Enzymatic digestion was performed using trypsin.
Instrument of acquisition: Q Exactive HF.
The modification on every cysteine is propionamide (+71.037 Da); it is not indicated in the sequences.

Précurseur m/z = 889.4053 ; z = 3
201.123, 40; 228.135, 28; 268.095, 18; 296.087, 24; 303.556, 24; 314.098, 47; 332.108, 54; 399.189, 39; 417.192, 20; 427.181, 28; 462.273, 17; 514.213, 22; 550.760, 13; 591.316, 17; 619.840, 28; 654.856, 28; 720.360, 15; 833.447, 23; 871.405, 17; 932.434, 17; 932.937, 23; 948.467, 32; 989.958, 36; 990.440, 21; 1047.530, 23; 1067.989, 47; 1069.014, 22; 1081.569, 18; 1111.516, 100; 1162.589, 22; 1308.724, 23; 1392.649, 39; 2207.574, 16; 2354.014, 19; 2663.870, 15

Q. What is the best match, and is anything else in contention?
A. ESDISGVDNNDKTEDVDIEEMALK
Match probability: 99%

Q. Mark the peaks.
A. internal IS 201.123 | b3-H2O 314.098 | b3 332.108 | b4-H2O 427.181 | y4 462.273 | b5-H2O 514.213 | y5 591.316 | y6 720.360 | y7 833.447 | y16++ 932.434 | y16++ M+1 932.937 | y8 948.467 | y17++ 989.958 | y9 1047.530 | y19++ 1067.989 | y20++ 1111.516 | y10 1162.589 | y12 1392.649

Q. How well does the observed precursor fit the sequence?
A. That is an error of +1.1 ppm, since the calculated m/z is 889.4044.

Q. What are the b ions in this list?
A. b3.

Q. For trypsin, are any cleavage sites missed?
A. Count: 1. Location: after K12.